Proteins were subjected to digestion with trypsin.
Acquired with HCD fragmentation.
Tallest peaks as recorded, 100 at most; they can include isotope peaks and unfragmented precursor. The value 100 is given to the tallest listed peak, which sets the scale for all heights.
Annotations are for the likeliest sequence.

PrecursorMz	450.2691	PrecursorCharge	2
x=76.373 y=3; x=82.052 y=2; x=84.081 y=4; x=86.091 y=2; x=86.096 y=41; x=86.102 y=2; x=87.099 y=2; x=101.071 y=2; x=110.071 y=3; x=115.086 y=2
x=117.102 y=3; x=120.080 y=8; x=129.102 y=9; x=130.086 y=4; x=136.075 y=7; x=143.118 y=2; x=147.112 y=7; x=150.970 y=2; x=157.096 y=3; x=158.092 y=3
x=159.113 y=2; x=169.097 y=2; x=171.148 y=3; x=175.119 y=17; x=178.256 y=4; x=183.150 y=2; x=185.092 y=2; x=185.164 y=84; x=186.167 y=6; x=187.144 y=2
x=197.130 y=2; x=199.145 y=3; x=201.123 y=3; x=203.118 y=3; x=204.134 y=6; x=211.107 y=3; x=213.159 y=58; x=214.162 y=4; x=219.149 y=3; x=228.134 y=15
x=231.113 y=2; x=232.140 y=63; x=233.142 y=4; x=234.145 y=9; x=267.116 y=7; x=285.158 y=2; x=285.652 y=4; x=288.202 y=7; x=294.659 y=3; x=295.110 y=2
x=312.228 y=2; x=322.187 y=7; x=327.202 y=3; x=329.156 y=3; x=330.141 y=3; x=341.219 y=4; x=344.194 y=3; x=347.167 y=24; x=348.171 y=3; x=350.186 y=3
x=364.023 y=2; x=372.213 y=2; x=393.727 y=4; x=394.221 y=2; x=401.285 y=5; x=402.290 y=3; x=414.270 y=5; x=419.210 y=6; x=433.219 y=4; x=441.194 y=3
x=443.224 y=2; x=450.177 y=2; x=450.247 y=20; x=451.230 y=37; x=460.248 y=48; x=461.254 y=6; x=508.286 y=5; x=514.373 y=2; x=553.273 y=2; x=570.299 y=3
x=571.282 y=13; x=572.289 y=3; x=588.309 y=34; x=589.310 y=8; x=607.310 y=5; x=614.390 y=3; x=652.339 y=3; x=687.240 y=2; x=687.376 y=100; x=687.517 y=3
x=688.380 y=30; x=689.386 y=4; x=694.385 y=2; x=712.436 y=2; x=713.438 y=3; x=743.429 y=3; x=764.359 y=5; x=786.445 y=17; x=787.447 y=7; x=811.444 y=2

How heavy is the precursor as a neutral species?
Computed: 898.524 Da. Method: (m/z − 1.00728) × 2.

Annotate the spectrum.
[(86.096, "imm L/I"), (87.099, "imm L/I M+1"), (158.092, "y_1-NH3"), (171.148, "internal VV-CO"), (175.119, "y_1"), (185.164, "a_2"), (186.167, "a_2 M+1"), (199.145, "internal VV"), (213.159, "b_2"), (214.162, "b_2 M+1"), (228.134, "internal NL"), (232.140, "y_2"), (233.142, "y_2 M+1"), (285.652, "y_5-H2O^2"), (294.659, "y_5^2"), (312.228, "b_3"), (344.194, "y_6^2"), (393.727, "y_7^2"), (570.299, "y_5-H2O"), (571.282, "y_5-NH3"), (572.289, "y_5-NH3 M+1"), (588.309, "y_5"), (589.310, "y_5 M+1"), (687.376, "y_6"), (688.380, "y_6 M+1"), (689.386, "y_6 M+2"), (786.445, "y_7"), (787.447, "y_7 M+1")]

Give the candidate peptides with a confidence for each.
LVVENLGR
Reliability: good
Next best: nothing close

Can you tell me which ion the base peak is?
m/z 687.376 represents y_6, namely the last 6 residues (VENLGR), charge 1+.